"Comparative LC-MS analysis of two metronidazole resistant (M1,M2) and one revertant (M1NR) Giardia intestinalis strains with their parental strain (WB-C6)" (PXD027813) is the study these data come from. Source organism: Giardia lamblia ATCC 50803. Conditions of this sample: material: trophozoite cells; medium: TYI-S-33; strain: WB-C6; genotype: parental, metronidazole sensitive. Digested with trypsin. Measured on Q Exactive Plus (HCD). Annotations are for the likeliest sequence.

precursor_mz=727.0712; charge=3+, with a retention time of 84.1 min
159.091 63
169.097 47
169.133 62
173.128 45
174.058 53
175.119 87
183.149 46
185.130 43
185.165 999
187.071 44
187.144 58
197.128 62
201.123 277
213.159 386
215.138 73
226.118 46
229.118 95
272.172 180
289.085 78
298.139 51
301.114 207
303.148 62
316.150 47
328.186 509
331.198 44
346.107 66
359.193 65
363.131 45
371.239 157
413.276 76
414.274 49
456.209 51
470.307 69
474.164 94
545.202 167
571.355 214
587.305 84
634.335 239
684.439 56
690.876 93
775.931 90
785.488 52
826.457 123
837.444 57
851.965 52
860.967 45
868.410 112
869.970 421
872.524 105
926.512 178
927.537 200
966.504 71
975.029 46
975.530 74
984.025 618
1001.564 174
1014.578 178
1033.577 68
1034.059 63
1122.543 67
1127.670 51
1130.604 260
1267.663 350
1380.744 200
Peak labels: int. VP-CO at 169.133 | int. IS-CO at 173.128 | y1 at 175.119 | a2 at 185.165 | int. TI-CO at 187.144 | int. VP at 197.128 | int. IS at 201.123 | b2 at 213.159 | int. TI at 215.138 | int. DI at 229.118 | y2 at 272.172 | int. DIS-H2O at 298.139 | int. DIS at 316.150 | b3 at 328.186 | int. ISTG at 359.193 | y3 at 371.239 | int. ITVV at 413.276 | y4 at 470.307 | y5 at 571.355 | y11^2 at 634.335 | y6 at 684.439 | y12^2 at 690.876 | y14^2 at 775.931 | y7 at 785.488 | y15^2 at 826.457 | y16-H2O^2 at 860.967 | y16^2 at 869.970 | y8 at 872.524 | y17^2 at 926.512 | y18-H2O^2 at 975.029 | y18-H2O^2 M+1 at 975.530 | y18^2 at 984.025 | y9 at 1001.564 | y10 at 1130.604 | y11 at 1267.663 | y12 at 1380.744
Suggested sequence: LVDISTGIIHEESTITVVPR - 99%
Elemental formula: C96H163N25O32 | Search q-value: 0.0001 | Source protein: Heat-shock protein (GL50803_0016412, A8BQB8) | Position in protein: 462-481 | Observed mass: 2178.192 Da | Stretches of unproven order: L1-V2, G7-I8